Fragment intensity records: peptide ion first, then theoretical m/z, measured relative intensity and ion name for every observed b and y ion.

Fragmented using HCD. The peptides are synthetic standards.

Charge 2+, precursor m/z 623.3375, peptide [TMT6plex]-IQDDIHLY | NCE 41
m/z:701.367; abundance:100; annotation:b4
m/z:814.451; abundance:17; annotation:b5
m/z:586.340; abundance:12; annotation:b3
m/z:343.254; abundance:10; annotation:b1
m/z:471.313; abundance:6; annotation:b2
m/z:182.081; abundance:2; annotation:y1
m/z:432.224; abundance:2; annotation:y3
m/z:295.165; abundance:1; annotation:y2

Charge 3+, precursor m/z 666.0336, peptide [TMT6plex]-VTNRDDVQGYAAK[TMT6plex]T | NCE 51
m/z:329.239; abundance:100; annotation:b1
m/z:465.746; abundance:62; annotation:b6++
m/z:430.286; abundance:38; annotation:b2
m/z:408.232; abundance:29; annotation:b5++
m/z:544.329; abundance:26; annotation:b3
m/z:477.323; abundance:22; annotation:y2
m/z:548.361; abundance:19; annotation:y3
m/z:930.484; abundance:15; annotation:b6
m/z:607.820; abundance:13; annotation:b9++
m/z:619.398; abundance:13; annotation:y4
m/z:350.719; abundance:10; annotation:b4++
m/z:579.309; abundance:9; annotation:b8++
m/z:815.457; abundance:5; annotation:b5
m/z:515.280; abundance:4; annotation:b7++
m/z:689.352; abundance:4; annotation:b10++
m/z:700.430; abundance:3; annotation:b4
m/z:839.482; abundance:3; annotation:y6
m/z:1029.553; abundance:3; annotation:b7
m/z:1214.633; abundance:3; annotation:b9
m/z:120.066; abundance:2; annotation:y1
m/z:782.461; abundance:2; annotation:y5
m/z:967.541; abundance:2; annotation:y7
m/z:1157.611; abundance:2; annotation:b8
m/z:724.870; abundance:1; annotation:b11++

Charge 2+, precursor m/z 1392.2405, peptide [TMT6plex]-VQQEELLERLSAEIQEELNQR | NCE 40
m/z:843.441; abundance:100; annotation:b5
m/z:175.119; abundance:88; annotation:y1
m/z:329.239; abundance:88; annotation:b1
m/z:956.525; abundance:69; annotation:b6
m/z:530.305; abundance:66; annotation:y4
m/z:457.297; abundance:64; annotation:b2
m/z:714.398; abundance:61; annotation:b4
m/z:1029.532; abundance:45; annotation:y8
m/z:1069.609; abundance:43; annotation:b7
m/z:659.347; abundance:38; annotation:y5
m/z:1198.652; abundance:38; annotation:b8
m/z:585.356; abundance:35; annotation:b3
m/z:1316.644; abundance:26; annotation:y11
m/z:303.178; abundance:22; annotation:y2
m/z:417.220; abundance:21; annotation:y3
m/z:1429.728; abundance:20; annotation:y12
m/z:916.448; abundance:18; annotation:y7
m/z:1127.592; abundance:18; annotation:b17++
m/z:793.418; abundance:17; annotation:y13++
m/z:971.024; abundance:17; annotation:y16++
m/z:1063.071; abundance:17; annotation:b16++
m/z:877.978; abundance:14; annotation:b13++
m/z:1241.155; abundance:11; annotation:b19++
m/z:788.390; abundance:10; annotation:y6
m/z:1229.612; abundance:10; annotation:y10
m/z:998.549; abundance:9; annotation:b15++
m/z:1158.575; abundance:9; annotation:y9
m/z:1035.545; abundance:8; annotation:y17++
m/z:1164.095; abundance:8; annotation:y19++
m/z:1354.753; abundance:7; annotation:b9

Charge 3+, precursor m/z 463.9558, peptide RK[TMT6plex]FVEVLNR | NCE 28
m/z:494.811; abundance:100; annotation:b6++
m/z:617.379; abundance:83; annotation:y8++
m/z:445.276; abundance:78; annotation:b5++
m/z:608.374; abundance:74; annotation:b8++
m/z:551.353; abundance:69; annotation:b7++
m/z:402.246; abundance:60; annotation:y3
m/z:175.119; abundance:50; annotation:y1
m/z:501.314; abundance:41; annotation:y4
m/z:289.162; abundance:19; annotation:y2
m/z:889.546; abundance:9; annotation:b5
m/z:988.614; abundance:7; annotation:b6
m/z:630.357; abundance:4; annotation:y5
m/z:251.161; abundance:2; annotation:y4++
m/z:1101.698; abundance:2; annotation:b7

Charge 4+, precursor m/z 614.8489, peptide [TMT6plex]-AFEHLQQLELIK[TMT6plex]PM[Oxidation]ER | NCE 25
m/z:357.692; abundance:100; annotation:b4++
m/z:478.264; abundance:73; annotation:b6++
m/z:751.434; abundance:58; annotation:y10++
m/z:414.234; abundance:52; annotation:b5++
m/z:542.293; abundance:48; annotation:b7++
m/z:815.463; abundance:48; annotation:y11++
m/z:687.405; abundance:45; annotation:y9++
m/z:630.863; abundance:42; annotation:y8++
m/z:714.377; abundance:36; annotation:b4
m/z:577.318; abundance:27; annotation:b3
m/z:637.049; abundance:24; annotation:b12+++
m/z:566.341; abundance:18; annotation:y7++
m/z:663.356; abundance:15; annotation:b9++
m/z:548.250; abundance:12; annotation:y4
m/z:581.673; abundance:12; annotation:y12+++
m/z:872.005; abundance:12; annotation:y12++
m/z:175.119; abundance:9; annotation:y1
m/z:453.257; abundance:9; annotation:y5++
m/z:509.799; abundance:9; annotation:y6++
m/z:827.461; abundance:9; annotation:b5
m/z:543.978; abundance:6; annotation:y11+++
m/z:627.359; abundance:6; annotation:y13+++
m/z:761.425; abundance:6; annotation:b15+++

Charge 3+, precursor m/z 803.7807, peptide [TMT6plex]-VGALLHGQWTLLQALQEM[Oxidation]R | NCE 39
m/z:683.465; abundance:100; annotation:b5
m/z:570.381; abundance:80; annotation:b4
m/z:503.306; abundance:71; annotation:b8++
m/z:439.276; abundance:48; annotation:b7++
m/z:410.766; abundance:39; annotation:b6++
m/z:457.297; abundance:28; annotation:b3
m/z:820.524; abundance:15; annotation:b6
m/z:596.345; abundance:14; annotation:b9++
m/z:646.869; abundance:14; annotation:b10++
m/z:175.119; abundance:11; annotation:y1
m/z:329.239; abundance:9; annotation:b1
m/z:703.411; abundance:9; annotation:b11++
m/z:891.435; abundance:9; annotation:y7
m/z:763.377; abundance:7; annotation:y6
m/z:877.546; abundance:7; annotation:b7
m/z:322.154; abundance:6; annotation:y2
m/z:1004.519; abundance:6; annotation:y8
m/z:386.260; abundance:4; annotation:b2
m/z:451.197; abundance:4; annotation:y3
m/z:692.340; abundance:4; annotation:y5
m/z:1117.603; abundance:4; annotation:y9
m/z:579.255; abundance:3; annotation:y4
m/z:759.953; abundance:3; annotation:b12++
m/z:823.983; abundance:3; annotation:b13++
m/z:1218.651; abundance:3; annotation:y10
m/z:859.501; abundance:2; annotation:b14++
m/z:1404.730; abundance:2; annotation:y11

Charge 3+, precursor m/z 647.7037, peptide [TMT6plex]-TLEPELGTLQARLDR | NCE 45
m/z:573.345; abundance:100; annotation:b3
m/z:175.119; abundance:67; annotation:y1
m/z:799.440; abundance:43; annotation:b5
m/z:331.218; abundance:38; annotation:b1
m/z:444.302; abundance:37; annotation:b2
m/z:969.545; abundance:18; annotation:b7
m/z:684.883; abundance:13; annotation:y12++
m/z:571.836; abundance:9; annotation:y10++
m/z:403.230; abundance:7; annotation:y3
m/z:912.524; abundance:7; annotation:b6
m/z:290.146; abundance:6; annotation:y2
m/z:670.397; abundance:6; annotation:b4
m/z:315.688; abundance:2; annotation:y5++
m/z:515.294; abundance:2; annotation:y9++
m/z:636.357; abundance:2; annotation:y11++
m/z:1029.580; abundance:2; annotation:y9
m/z:1070.593; abundance:2; annotation:b8
m/z:436.259; abundance:1; annotation:y7++
m/z:749.405; abundance:1; annotation:y13++
m/z:805.947; abundance:1; annotation:y14++
m/z:871.511; abundance:1; annotation:y7
m/z:1142.664; abundance:1; annotation:y10

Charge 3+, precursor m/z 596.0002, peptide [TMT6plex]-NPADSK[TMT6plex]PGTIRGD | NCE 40
m/z:580.335; abundance:100; annotation:y9++
m/z:344.213; abundance:93; annotation:b1
m/z:721.894; abundance:73; annotation:y12++
m/z:627.330; abundance:62; annotation:b4
m/z:536.314; abundance:58; annotation:b6++
m/z:715.373; abundance:51; annotation:y7
m/z:536.819; abundance:37; annotation:y8++
m/z:663.875; abundance:20; annotation:b9++
m/z:613.351; abundance:10; annotation:b8++
m/z:673.367; abundance:10; annotation:y11++
m/z:714.362; abundance:8; annotation:b5
m/z:720.417; abundance:7; annotation:b10++
m/z:618.321; abundance:6; annotation:y6
m/z:191.066; abundance:5; annotation:y2
m/z:347.167; abundance:5; annotation:y3
m/z:441.266; abundance:5; annotation:b2
m/z:460.251; abundance:5; annotation:y4
m/z:512.303; abundance:5; annotation:b3
m/z:637.849; abundance:5; annotation:y10++
m/z:134.045; abundance:4; annotation:y1

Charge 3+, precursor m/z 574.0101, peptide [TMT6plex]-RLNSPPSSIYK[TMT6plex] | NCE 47
m/z:539.339; abundance:100; annotation:y2
m/z:376.276; abundance:80; annotation:y1
m/z:399.245; abundance:35; annotation:b5++
m/z:193.639; abundance:27; annotation:b1++
m/z:307.203; abundance:22; annotation:b3++
m/z:386.271; abundance:22; annotation:b1
m/z:350.719; abundance:20; annotation:b4++
m/z:826.487; abundance:20; annotation:y5
m/z:447.772; abundance:19; annotation:b6++
m/z:739.455; abundance:17; annotation:y4
m/z:652.423; abundance:16; annotation:y3
m/z:923.540; abundance:16; annotation:y6
m/z:613.398; abundance:14; annotation:b3
m/z:491.288; abundance:13; annotation:b7++
m/z:700.430; abundance:12; annotation:b4
m/z:534.804; abundance:9; annotation:b8++
m/z:499.355; abundance:8; annotation:b2
m/z:250.181; abundance:5; annotation:b2++
m/z:1068.600; abundance:5; annotation:b8
m/z:510.800; abundance:4; annotation:y7++
m/z:1020.593; abundance:4; annotation:y7
m/z:981.568; abundance:3; annotation:b7
m/z:591.346; abundance:2; annotation:b9++